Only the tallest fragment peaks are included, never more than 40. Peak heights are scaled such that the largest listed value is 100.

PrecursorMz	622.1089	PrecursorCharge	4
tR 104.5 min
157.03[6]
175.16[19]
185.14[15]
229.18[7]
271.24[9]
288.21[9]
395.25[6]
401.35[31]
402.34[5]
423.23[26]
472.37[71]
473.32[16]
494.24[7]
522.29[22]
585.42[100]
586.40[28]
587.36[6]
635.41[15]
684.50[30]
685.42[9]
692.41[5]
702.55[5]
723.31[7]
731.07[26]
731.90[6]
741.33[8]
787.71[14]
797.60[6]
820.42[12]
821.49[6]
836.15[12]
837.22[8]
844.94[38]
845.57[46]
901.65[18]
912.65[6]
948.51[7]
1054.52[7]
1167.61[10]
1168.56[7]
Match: DGLHVLGQKPTGAGELDLVLAILR (0.99)
Modifications: none | Theoretical neutral mass: 2484.4064 Da | Mass error: +0.0 ppm | Share of listed intensity explained: 80% | Bond coverage: 15 of 23 | Source protein: Cobaltochelatase, CobN subunit (cobN, A0QZ17) | Position in protein: 680-703 | Taxon: Mycolicibacterium smegmatis | Neutral mass: 2484.406 Da | Order not shown by the fragments: D1-H4, P10-E15
Marked peaks:
157.03[6] (?)
175.16[19] (y1)
185.14[15] (?)
229.18[7] (?)
271.24[9] (y2-17)
288.21[9] (y2)
395.25[6] (a4)
401.35[31] (y3)
402.34[5] (y3 iso1)
423.23[26] (b4)
472.37[71] (y4)
473.32[16] (y4 iso1)
494.24[7] (a5)
522.29[22] (b5)
585.42[100] (y5)
586.40[28] (y5 iso1)
587.36[6] (?)
635.41[15] (b6)
684.50[30] (y6)
685.42[9] (y6 iso1)
692.41[5] (b7)
702.55[5] (?)
723.31[7] (?)
731.07[26] (b15(2+))
731.90[6] (?)
741.33[8] (?)
787.71[14] (b16(2+))
797.60[6] (y7)
820.42[12] (b8)
821.49[6] (b8 iso1)
836.15[12] (b17-18(2+))
837.22[8] (?)
844.94[38] (b17(2+))
845.57[46] (?)
901.65[18] (b18(2+))
912.65[6] (y8)
948.51[7] (b9)
1054.52[7] (?)
1167.61[10] (?)
1168.56[7] (?)

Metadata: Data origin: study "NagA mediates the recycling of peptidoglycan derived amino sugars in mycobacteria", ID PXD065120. The sample is from Mycolicibacterium smegmatis. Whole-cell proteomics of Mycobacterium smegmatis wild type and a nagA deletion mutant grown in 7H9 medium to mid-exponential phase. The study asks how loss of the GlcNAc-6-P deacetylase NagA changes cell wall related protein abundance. Sample details: material: whole cells; medium: Middlebrook 7H9; time: mid-exponential phase (OD600 0.8); genotype: wild type. The peptides result from digestion with trypsin. Data acquired on Orbitrap Fusion. Fragments were measured at unit resolution, so match them within 0.5 m/z.